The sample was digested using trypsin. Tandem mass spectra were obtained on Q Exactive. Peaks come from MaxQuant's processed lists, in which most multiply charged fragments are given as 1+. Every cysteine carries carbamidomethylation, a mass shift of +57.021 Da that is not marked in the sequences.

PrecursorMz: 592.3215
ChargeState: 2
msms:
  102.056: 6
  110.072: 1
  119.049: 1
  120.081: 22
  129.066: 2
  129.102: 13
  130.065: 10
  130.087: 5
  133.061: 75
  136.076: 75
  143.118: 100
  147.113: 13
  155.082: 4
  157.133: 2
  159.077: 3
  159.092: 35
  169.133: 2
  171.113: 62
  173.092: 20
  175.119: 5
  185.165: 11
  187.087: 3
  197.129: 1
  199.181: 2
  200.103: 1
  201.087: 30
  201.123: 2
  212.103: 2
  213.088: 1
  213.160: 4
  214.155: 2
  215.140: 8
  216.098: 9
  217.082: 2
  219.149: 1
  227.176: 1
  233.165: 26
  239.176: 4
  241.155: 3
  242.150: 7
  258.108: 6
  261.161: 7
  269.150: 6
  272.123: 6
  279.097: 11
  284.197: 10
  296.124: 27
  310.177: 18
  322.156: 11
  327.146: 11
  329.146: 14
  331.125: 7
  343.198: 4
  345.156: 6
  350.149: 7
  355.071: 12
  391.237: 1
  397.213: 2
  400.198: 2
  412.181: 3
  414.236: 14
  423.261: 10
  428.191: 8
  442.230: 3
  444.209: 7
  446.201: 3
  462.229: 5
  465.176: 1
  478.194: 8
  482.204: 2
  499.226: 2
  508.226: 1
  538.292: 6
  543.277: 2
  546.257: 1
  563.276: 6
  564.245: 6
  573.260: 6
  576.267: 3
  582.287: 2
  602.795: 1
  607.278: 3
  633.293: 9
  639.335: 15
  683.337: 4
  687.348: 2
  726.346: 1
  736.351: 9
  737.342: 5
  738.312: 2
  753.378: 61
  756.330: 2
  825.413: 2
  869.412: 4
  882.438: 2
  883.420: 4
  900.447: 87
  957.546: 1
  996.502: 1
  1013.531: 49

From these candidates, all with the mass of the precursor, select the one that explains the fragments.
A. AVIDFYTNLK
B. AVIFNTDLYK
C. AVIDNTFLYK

Candidate B.

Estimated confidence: 0.99
Annotation:
120.08 → immonium F
129.10 → y(1)-H2O
130.09 → y(1)-NH3
136.08 → immonium Y
143.12 → a(2)
147.11 → y(1)
171.11 → b(2)
185.17 → int. VI-CO
213.16 → int. VI
216.10 → int. NT
217.08 → int. TD
233.17 → int. IF-CO
261.16 → int. IF
284.20 → b(3)
310.18 → y(2)
331.13 → int. NTD
423.26 → y(3)
444.21 → int. NTDL
478.19 → int. FNTD
538.29 → y(4)
639.34 → y(5)
736.35 → y(6)-NH3
753.38 → y(6)
882.44 → y(7)-H2O
883.42 → y(7)-NH3
900.45 → y(7)
996.50 → y(8)-NH3
1013.53 → y(8)